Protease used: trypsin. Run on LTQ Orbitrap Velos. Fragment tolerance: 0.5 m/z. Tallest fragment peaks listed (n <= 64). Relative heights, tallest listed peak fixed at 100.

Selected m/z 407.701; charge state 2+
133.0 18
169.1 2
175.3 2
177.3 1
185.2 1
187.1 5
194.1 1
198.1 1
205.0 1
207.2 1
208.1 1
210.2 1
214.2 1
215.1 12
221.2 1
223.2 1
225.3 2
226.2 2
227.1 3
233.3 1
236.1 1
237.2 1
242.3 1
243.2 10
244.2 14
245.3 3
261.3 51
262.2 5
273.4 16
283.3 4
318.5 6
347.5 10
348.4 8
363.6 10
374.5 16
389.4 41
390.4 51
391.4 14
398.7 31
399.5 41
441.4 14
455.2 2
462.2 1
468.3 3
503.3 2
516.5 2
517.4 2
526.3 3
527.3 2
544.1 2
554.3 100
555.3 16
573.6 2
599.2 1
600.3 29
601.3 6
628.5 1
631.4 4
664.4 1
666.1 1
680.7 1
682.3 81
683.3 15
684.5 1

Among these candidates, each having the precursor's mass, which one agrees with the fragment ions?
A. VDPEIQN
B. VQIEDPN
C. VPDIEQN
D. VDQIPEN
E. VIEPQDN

A, VDPEIQN.

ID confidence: 98%
Peak assignments: y1+ 133.0, y2+ 261.3, y5+ 600.3, b2+ 215.1, b5+ 554.3, b6+ 682.3, y2-H2O+ 243.2, a2+ 187.1, a5+ 526.3, precursor-H2O++ 398.7, precursor-NH3++ 399.5, b5+ isotope 555.3, y5+ isotope 601.3, b6+ isotope 683.3